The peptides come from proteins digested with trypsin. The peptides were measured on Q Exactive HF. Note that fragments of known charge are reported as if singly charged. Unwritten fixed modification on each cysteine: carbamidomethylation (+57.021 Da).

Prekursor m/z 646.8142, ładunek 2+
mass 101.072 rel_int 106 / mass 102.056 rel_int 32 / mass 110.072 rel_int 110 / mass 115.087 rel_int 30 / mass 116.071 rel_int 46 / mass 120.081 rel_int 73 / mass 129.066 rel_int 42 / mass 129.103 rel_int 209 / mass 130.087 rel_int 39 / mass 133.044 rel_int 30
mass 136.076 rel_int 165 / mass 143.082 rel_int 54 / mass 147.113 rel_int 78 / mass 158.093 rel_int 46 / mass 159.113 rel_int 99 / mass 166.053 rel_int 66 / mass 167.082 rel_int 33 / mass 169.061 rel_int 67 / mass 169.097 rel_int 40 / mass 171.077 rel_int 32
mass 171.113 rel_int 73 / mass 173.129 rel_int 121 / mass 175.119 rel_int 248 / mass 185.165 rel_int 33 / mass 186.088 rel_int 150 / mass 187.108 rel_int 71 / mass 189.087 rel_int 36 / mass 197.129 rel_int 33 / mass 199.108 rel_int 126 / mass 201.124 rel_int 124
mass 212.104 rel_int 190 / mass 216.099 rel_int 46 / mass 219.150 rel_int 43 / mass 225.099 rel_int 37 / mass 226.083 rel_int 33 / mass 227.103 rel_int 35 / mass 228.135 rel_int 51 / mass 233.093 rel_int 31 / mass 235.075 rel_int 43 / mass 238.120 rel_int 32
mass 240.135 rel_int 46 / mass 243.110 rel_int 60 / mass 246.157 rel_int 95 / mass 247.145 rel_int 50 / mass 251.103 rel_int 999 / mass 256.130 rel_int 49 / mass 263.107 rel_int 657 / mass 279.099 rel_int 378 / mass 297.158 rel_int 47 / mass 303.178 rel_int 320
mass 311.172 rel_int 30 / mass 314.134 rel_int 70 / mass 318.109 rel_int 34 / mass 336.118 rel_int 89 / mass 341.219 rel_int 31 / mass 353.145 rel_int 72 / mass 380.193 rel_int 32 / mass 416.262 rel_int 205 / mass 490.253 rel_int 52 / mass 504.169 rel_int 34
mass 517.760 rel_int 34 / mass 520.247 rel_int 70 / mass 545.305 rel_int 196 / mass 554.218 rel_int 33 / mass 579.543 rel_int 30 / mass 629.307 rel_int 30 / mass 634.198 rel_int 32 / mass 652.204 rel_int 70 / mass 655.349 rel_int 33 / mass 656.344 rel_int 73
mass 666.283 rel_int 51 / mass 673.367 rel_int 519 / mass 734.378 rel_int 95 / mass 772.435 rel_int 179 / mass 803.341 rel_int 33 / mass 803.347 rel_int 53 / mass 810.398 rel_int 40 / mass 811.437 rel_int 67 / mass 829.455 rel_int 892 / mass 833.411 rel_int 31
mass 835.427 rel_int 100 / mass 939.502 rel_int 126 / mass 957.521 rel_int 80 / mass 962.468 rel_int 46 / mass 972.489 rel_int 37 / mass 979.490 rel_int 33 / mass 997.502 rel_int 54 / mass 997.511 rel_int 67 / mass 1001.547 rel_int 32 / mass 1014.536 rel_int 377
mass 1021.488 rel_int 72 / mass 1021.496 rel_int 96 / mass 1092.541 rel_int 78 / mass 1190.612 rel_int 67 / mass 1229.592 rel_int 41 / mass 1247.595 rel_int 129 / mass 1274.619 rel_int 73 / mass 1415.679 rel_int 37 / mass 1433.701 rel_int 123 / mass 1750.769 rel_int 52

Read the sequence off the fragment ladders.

With a charge of 2+, the precursor at m/z 646.8142 amounts to 1291.614 Da as a neutral molecule.

y series from the C-terminal end, starting value H2O + H+ (19.018):
y1 175.119: +156.101 = R
y2 246.157: +71.038 = A
y3 303.178: +57.021 = G
y4 416.262: +113.084 = L/I
y5 545.305: +129.043 = E
y6 673.367: +128.062 = Q
y7 772.435: +99.068 = V
y8 829.455: +57.020 = G
y9 957.521: +128.066 = Q
y10 1014.536: +57.015 = G
Between the last y ion and the whole peptide (MH+): 278.09 = perhaps D + Y, or M + M(+15.99) (order unknown)

In the b series, reading runs from the N-terminus and begins at a proton (1.007):
b2 279.099: +278.092 = perhaps D + Y, or F + M, or M + M(+15.99) (order unknown)
b3 336.118: +57.019 = G

The steps fix [gap 278.092]GQGVQELGAR, where a mass stands for residues that they leave open. L is written for L/I.

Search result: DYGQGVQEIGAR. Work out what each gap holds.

DY accounts for the 278.092 gap (calc. 278.090).
Whole peptide: calculated 1291.616 Da, measured 1291.614.

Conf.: very high
Peak labels:
m/z 175.119: y1
m/z 246.157: y2
m/z 303.178: y3
m/z 416.262: y4
m/z 545.305: y5
m/z 673.367: y6
m/z 772.435: y7
m/z 829.455: y8
m/z 957.521: y9
m/z 1014.536: y10
m/z 279.099: b2
m/z 336.118: b3
m/z 158.093: y1-NH3
m/z 655.349: y6-H2O
m/z 656.344: y6-NH3
m/z 811.437: y8-H2O
m/z 939.502: y9-H2O
m/z 997.502: y10-NH3
m/z 318.109: b3-H2O
m/z 504.169: b5-NH3
m/z 251.103: a2
m/z 129.066: int. GA
m/z 171.113: int. IG
m/z 186.088: int. GQ
m/z 228.135: int. VQ
m/z 243.110: int. GQG
m/z 101.072: Q immonium
m/z 102.056: E immonium
m/z 136.076: Y immonium